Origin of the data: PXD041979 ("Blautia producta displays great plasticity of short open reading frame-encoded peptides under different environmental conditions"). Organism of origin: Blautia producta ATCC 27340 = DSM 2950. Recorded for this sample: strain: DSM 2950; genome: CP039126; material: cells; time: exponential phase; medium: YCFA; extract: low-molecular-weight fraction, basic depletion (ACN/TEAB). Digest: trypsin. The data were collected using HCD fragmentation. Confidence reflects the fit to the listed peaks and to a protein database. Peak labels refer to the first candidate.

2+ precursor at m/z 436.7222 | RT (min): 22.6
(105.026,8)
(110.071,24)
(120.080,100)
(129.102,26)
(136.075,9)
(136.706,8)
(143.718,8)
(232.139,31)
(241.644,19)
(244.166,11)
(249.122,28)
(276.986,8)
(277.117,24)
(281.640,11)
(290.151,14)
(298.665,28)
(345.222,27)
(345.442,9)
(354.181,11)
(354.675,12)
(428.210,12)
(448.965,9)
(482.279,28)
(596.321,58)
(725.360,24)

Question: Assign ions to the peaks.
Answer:
* 232.139 = y2 +GR
* 345.222 = y3 +I
* 482.279 = y4 +H
* 241.644 = y4 2+
* 596.321 = y5 +N
* 298.665 = y5 2+
* 725.360 = y6 +E
* 277.117 = b2 +FE
* 290.151 = y5-NH3 2+
* 354.181 = y6-H2O 2+
* 354.675 = y6-NH3 2+
* 249.122 = a2
* 428.210 = precursor-NH3 2+
* 110.071 = Imm-H
* 120.080 = Imm-F

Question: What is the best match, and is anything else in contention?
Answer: FENHIGR [0.99]

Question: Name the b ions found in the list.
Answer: b2.

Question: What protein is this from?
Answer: Helix-turn-helix domain-containing protein (GXM18_08100, A0ABX6J5R6), residues 56 to 62.